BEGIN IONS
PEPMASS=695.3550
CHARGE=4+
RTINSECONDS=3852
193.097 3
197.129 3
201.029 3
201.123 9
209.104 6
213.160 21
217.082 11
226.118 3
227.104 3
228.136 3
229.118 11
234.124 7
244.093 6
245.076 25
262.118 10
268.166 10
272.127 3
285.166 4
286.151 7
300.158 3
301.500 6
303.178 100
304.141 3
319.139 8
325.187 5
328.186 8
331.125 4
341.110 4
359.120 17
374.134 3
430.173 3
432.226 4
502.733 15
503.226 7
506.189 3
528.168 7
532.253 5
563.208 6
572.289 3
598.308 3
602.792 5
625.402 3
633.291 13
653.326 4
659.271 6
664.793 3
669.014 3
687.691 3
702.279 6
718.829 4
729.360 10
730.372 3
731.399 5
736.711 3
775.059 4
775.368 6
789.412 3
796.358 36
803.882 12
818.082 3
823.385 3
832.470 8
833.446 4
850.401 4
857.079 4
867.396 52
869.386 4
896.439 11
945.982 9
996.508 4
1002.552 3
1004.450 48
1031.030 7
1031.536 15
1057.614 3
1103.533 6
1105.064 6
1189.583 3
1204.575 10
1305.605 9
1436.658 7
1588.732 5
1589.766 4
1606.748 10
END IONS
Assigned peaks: 201.123: int TV | 209.104: int HA | 213.160: b2 | 217.082: int DE-CO | 229.118: int LD | 234.124: int NF-CO | 244.093: int EN | 245.076: int DE | 262.118: int NF | 285.166: y2-H2O | 286.151: y2-NH3 | 303.178: y2 | 319.139: int NFG | 328.186: b3 | 331.125: int TND | 341.110: int DEN-H2O | 359.120: int DEN | 432.226: int NFGI | 502.733: y8^2+ | 506.189: int DENF | 532.253: y4 | 602.792: y10^2+ | 633.291: y5 | 687.691: y18^3+ | 718.829: y12^2+ | 736.711: y19^3+ | 775.368: b7 | 796.358: y6 | 803.882: y14^2+ | 867.396: y7 | 896.439: y15^2+ | 945.982: y16^2+ | 1004.450: y8 | 1031.030: y18^2+ | 1031.536: y18^2+ M+1 | 1103.533: y9 | 1204.575: y10 | 1305.605: y11 | 1436.658: y12 | 1588.732: y14-H2O | 1589.766: y14-NH3 | 1606.748: y14
Proposed sequence: VLDENFGIVK(cam)GLMTTVHAYTNDQR
ID confidence: leaning

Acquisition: The sample comes from Streptomyces peucetius subsp. caesius. The sample was digested using trypsin. MS/MS on Q Exactive HF, fragmentation by HCD.